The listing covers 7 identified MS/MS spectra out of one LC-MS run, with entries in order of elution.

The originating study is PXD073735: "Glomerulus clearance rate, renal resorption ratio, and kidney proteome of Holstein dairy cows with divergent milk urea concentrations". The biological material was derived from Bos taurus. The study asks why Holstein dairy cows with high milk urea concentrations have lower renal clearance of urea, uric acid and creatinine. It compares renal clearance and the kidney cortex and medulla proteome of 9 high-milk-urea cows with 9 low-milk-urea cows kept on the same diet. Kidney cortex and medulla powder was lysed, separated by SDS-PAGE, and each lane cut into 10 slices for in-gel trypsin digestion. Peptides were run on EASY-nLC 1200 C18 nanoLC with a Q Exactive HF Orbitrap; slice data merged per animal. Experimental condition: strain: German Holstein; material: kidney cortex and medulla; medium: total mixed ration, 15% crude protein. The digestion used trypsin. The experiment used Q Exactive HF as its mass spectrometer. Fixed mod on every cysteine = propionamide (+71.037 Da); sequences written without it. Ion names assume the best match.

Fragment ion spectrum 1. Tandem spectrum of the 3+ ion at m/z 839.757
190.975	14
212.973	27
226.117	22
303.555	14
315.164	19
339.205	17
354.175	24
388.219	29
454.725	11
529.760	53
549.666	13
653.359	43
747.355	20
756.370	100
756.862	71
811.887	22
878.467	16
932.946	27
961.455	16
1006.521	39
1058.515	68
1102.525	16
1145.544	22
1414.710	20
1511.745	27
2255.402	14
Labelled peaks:
b2-H2O 226.117
b3 315.164
internal QPQ 354.175
y4 388.219
y11++ 529.760
b6 653.359
y16-H2O++ 747.355
y16++ 756.370
y17-NH3++ 811.887
b8 878.467
y19++ 932.946
y10 961.455
b9 1006.521
y11 1058.515
y12 1145.544
y16 1511.745
Proposed peptides:
1. DKAPLQPQQPPATSPGSGDEKPSGK	0.90
Cleavages seen: 8 of 24
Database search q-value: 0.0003

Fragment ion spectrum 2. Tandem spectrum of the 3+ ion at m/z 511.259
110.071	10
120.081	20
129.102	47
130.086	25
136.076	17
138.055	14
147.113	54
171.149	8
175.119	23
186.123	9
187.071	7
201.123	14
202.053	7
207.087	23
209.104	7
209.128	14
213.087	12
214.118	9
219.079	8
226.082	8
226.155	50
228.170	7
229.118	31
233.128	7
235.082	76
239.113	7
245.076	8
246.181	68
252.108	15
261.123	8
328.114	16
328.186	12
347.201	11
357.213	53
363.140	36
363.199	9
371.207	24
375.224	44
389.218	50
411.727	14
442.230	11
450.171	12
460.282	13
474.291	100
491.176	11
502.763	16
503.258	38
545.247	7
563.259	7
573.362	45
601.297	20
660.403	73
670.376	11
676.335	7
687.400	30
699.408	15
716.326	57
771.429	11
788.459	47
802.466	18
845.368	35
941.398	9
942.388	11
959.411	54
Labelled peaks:
y1-H2O 129.102
y1-NH3 130.086
Imm-Y 136.076
y1 147.113
internal NV-CO 186.123
internal VE-CO 201.123
b2-NH3 209.128
internal PD 213.087
internal NV 214.118
b2 226.155
y2-H2O 228.170
internal VE 229.118
internal PY-CO 233.128
internal DE 245.076
y2 246.181
internal PY 261.123
internal PDD 328.114
internal VVE 328.186
y3-H2O 357.213
b3-H2O 371.207
y3 375.224
b3 389.218
internal ENVV 442.230
y4 474.291
internal YPDD 491.176
y5 573.362
b5 601.297
y6-NH3 670.376
y6 687.400
b6 716.326
b7 845.368
b8-H2O 941.398
b8-NH3 942.388
b8 959.411
Proposed peptides:
1. KPYPDDENVVEVK	0.99
Cleavages seen: 10 of 12
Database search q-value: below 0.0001

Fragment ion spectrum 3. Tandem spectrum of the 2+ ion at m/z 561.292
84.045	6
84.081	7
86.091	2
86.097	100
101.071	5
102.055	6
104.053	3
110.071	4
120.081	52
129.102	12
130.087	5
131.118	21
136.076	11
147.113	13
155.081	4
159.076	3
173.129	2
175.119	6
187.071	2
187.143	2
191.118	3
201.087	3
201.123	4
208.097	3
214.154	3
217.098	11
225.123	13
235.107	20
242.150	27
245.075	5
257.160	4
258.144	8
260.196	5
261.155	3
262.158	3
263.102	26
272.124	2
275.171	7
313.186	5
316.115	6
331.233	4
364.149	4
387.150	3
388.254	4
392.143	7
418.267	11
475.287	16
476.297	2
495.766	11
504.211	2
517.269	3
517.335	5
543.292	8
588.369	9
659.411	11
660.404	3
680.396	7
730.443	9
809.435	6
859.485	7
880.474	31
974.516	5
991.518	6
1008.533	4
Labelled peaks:
Imm-E-H2O 84.045
Imm-K-NH3 84.081
Imm-L/I 86.097
Imm-Q 101.071
Imm-E 102.055
Imm-F 120.081
y1-H2O 129.102
y1-NH3 130.087
y1 147.113
internal IS-CO 173.129
internal EA 201.087
internal IS 201.123
a2 235.107
internal DE 245.075
y2-H2O 257.160
y2-NH3 258.144
b2 263.102
internal EAA 272.124
y2 275.171
internal DEA 316.115
a3 364.149
internal DEAA 387.150
y3 388.254
b3 392.143
y4 475.287
y5 588.369
y6 659.411
y7 730.443
y8 859.485
y9 974.516
Proposed peptides:
1. FDEAAISIQK	0.90
Cleavages seen: 9 of 9
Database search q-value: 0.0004
Probable co-eluting peptide: IQAEYVSALK (2+, m/z 561.32): b2 242.150, y2 260.196, b3 313.186, y3 331.233, y4 418.267, y5 517.335, y6 680.396, y7 809.435, y8 880.474, y9 1008.533

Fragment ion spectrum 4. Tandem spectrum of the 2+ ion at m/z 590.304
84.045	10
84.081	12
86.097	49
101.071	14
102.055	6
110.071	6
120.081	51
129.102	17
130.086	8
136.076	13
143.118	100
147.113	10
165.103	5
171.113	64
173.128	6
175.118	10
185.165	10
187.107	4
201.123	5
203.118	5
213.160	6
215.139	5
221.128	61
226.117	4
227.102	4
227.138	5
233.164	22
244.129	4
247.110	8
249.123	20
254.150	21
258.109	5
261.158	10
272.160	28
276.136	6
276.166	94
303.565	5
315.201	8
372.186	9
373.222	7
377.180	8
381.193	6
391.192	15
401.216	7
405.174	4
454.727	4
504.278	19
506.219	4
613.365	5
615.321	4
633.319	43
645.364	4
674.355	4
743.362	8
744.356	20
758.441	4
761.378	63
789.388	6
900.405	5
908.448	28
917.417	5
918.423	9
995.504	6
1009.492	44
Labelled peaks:
Imm-E-H2O 84.045
Imm-L/I 86.097
Imm-Q 101.071
Imm-E 102.055
Imm-F 120.081
a2 143.118
b2 171.113
internal VT-CO 173.128
y1 175.118
internal VT 201.123
internal TF-CO 221.128
internal TF 249.123
b3-H2O 254.150
internal QE 258.109
b3 272.160
internal FQ 276.136
y2 276.166
y6-H2O++ 372.186
internal TFQ 377.180
y6++ 381.193
y3 391.192
b4-H2O 401.216
internal FQE 405.174
y7++ 454.727
y4 504.278
y5 633.319
y6-H2O 743.362
y6-NH3 744.356
y6 761.378
y7 908.448
y8 1009.492
Proposed peptides:
1. AVTFQELDTR	0.99
Cleavages seen: 8 of 9
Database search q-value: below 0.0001

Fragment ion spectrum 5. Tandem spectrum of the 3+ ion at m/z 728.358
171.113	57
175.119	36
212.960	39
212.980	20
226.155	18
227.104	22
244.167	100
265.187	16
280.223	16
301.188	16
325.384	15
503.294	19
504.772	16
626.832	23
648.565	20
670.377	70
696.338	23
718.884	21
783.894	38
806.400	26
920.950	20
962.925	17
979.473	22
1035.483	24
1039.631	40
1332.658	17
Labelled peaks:
b2 171.113
y2-H2O 226.155
internal PE 227.104
y2 244.167
y6 670.377
b8-H2O 696.338
y14++ 783.894
y20++ 1035.483
y12 1332.658
Proposed peptides:
1. LGSSGSQPHSEAEFVPESIPK	0.90
Cleavages seen: 6 of 20
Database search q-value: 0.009

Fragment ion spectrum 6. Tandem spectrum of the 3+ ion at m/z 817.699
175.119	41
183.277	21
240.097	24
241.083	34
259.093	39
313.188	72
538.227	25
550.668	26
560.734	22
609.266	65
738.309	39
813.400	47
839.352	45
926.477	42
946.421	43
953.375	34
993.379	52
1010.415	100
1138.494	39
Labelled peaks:
y1 175.119
internal EE-H2O 241.083
internal EE 259.093
b3 313.188
y4 538.227
y10-H2O++ 560.734
y5 609.266
y6 738.309
b7 813.400
y7 839.352
b8 926.477
y9-CH4SO 946.421
y9-NH3 993.379
y9 1010.415
y10 1138.494
Proposed peptides:
1. IAQLEEELEEEQGNTEAM[Oxidation]SER	0.99
Cleavages seen: 10 of 20
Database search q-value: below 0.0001

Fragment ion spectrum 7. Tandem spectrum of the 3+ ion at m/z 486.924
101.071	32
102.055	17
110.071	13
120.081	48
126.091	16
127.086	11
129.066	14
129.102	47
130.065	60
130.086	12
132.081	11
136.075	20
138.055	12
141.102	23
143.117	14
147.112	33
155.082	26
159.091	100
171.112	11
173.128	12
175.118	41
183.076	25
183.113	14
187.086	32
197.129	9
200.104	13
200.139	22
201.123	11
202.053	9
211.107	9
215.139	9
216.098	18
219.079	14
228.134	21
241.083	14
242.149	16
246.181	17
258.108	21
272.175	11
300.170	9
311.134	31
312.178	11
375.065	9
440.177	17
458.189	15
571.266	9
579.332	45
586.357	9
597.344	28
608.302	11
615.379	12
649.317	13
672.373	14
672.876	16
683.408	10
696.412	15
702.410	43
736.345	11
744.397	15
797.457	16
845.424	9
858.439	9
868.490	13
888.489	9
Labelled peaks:
Imm-Q 101.071
a1 102.055
y1-H2O 129.102
y1-NH3 130.086
y1 147.112
Imm-W 159.091
b2-H2O 183.076
y2 246.181
b3-H2O 311.134
b4-H2O 440.177
b4 458.189
b5 571.266
y5 615.379
y6 702.410
y7 888.489
Proposed peptides:
1. EAQELWSQLQVK	0.99
Cleavages seen: 6 of 11
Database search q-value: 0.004